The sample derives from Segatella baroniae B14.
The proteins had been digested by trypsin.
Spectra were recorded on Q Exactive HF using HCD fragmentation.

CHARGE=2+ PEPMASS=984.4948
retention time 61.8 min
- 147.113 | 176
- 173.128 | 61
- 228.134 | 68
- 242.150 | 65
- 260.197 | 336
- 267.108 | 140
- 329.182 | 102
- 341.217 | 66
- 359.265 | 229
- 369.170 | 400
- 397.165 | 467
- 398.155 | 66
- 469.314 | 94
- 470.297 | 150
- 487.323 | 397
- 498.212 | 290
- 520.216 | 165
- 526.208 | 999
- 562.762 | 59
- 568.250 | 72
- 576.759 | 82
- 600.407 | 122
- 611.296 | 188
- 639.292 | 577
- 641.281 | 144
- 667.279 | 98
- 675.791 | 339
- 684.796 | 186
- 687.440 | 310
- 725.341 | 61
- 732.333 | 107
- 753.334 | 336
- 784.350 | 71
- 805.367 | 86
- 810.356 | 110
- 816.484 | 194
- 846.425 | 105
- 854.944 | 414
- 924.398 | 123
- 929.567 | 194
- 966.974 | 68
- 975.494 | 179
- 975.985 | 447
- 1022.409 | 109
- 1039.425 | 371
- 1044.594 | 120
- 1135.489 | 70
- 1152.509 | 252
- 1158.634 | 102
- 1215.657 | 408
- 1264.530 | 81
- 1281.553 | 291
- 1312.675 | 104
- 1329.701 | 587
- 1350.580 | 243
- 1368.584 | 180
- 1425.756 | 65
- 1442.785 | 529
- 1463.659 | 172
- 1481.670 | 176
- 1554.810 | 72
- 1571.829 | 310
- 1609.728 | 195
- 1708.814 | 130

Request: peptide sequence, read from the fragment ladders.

The 2+ precursor at m/z 984.4948 corresponds to a neutral mass of 1966.975 Da.

y series (read from the C-terminus; start 19.018, water plus a proton):
y1 147.113: +128.095 = K
y2 260.197: +113.084 = L/I
y3 359.265: +99.068 = V
y4 487.323: +128.058 = Q
y5 600.407: +113.084 = L/I
y6 687.440: +87.033 = S
y7 816.484: +129.044 = E
y8 929.567: +113.083 = L/I
y9 1044.594: +115.027 = D
y10 1158.634: +114.040 = N
y11 1215.657: +57.023 = G
y12 1329.701: +114.044 = N
y13 1442.785: +113.084 = L/I
y14 1571.829: +129.044 = E
Gap from the last y ion to MH+: 396.15 = a gap, left open

Here is the b series, read from the N-terminus and starting from a proton (1.007):
b? 397.165: +396.158 = a gap, left open
b? 526.208: +129.043 = E
b? 639.292: +113.084 = L/I
b? 753.334: +114.042 = N
b? 810.356: +57.022 = G
b? 924.398: +114.042 = N
b? 1039.425: +115.027 = D
b? 1152.509: +113.084 = L/I
b? 1281.553: +129.044 = E
b? 1368.584: +87.031 = S
b? 1481.670: +113.086 = L/I
b? 1609.728: +128.058 = Q
MH+ less water exceeds the last b ion by 340.24, corresponding to a gap, left open

What the steps support is {396.158}ELNGNDLESLQVLK; they leave the rest open. L stands for leucine or isoleucine, which have the same mass.

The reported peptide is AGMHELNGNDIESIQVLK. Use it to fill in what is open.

- AGMH: calculated 396.158, observed 396.158
Calculated mass 1966.978 Da; observed 1966.975 Da.

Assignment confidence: 0.99
Fragment matches: 147.113 y1 | 260.197 y2 | 359.265 y3 | 487.323 y4 | 600.407 y5 | 687.440 y6 | 816.484 y7 | 929.567 y8 | 1044.594 y9 | 1158.634 y10 | 1215.657 y11 | 1329.701 y12 | 1442.785 y13 | 1571.829 y14 | 854.944 y15++ | 397.165 b4 | 526.208 b5 | 639.292 b6 | 753.334 b7 | 810.356 b8 | 924.398 b9 | 1039.425 b10 | 520.216 b10++ | 1152.509 b11 | 576.759 b11++ | 1281.553 b12 | 641.281 b12++ | 1368.584 b13 | 684.796 b13++ | 1481.670 b14 | 1609.728 b15 | 805.367 b15++ | 469.314 y4-H2O | 470.297 y4-NH3 | 1312.675 y12-NH3 | 1425.756 y13-NH3 | 1554.810 y14-NH3 | 846.425 y15-NH3++ | 1135.489 b11-NH3 | 568.250 b11-NH3++ | 1264.530 b12-NH3 | 1350.580 b13-H2O | 675.791 b13-H2O++ | 1463.659 b14-H2O | 732.333 b14-H2O++ | 369.170 a4 | 498.212 a5 | 611.296 a6 | 725.341 a7 | 975.494 p-H2O++ | 975.985 p-NH3++ | 228.134 internal-LN | 242.150 internal-IQ | 267.108 internal-HE | 329.182 internal-SIQ | 341.217 internal-IQV